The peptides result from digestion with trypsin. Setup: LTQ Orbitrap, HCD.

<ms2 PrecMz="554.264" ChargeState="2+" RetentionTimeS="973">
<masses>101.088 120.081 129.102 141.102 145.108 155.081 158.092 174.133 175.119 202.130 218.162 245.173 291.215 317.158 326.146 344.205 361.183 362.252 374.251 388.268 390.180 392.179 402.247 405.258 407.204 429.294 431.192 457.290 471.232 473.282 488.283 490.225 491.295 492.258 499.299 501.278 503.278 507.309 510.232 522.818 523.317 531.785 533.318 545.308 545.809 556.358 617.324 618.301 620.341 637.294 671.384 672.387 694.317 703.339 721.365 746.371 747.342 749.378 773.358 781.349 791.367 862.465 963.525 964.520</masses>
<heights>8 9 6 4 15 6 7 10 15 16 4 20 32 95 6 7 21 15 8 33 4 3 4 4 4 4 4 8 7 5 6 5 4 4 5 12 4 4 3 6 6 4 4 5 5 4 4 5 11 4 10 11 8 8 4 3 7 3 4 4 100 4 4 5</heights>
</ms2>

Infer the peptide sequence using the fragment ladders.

The neutral mass of the precursor (m/z 554.264, 2+) is 1106.513 Da.

y series, reading in from the C-terminus, initial value water plus a proton (19.018):
y1 175.119: +156.101 = R
y? 361.183: +186.064 = perhaps W, or A + D, or E + G (order unknown)
y? 490.225: +129.042 = E
y? 637.294: +147.069 = F
y? 694.317: +57.023 = G
y? 791.367: +97.050 = P
MH+ minus the last y ion: 316.15 = perhaps D + G, after taking off the terminal +144.10 (order unknown)

The b ions, taken from the N-terminus, build up from a proton (1.007):
b1 202.130: +201.123 = G with the terminal +144.10
b2 317.158: +115.028 = D
b4 471.232: +154.074 = perhaps G + P (order unknown)
b5 618.301: +147.069 = F
b6 747.342: +129.041 = E
MH+ minus water minus the last b ion: 342.17 = perhaps R + W (order unknown)

Combined: [iTRAQ4plex]-GDPGFE<gap 186.064>R. These steps give only the mass of each gap.

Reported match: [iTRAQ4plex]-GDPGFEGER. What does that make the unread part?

186.064 = GE (calculated 186.064)
Its calculated mass is 1106.511 Da, and the precursor gives 1106.513.

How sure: 0.99
Fragment matches: immonium F 120.081, tag ion 145.108, internal PG 155.081, y1-NH3 158.092, a1 174.133, y1 175.119, b1 202.130, b2 317.158, y3 361.183, internal PGFE 431.192, b4 471.232, y4 490.225, b5 618.301, y5 637.294, y6 694.317, b6 747.342, y7-H2O 773.358, y7 791.367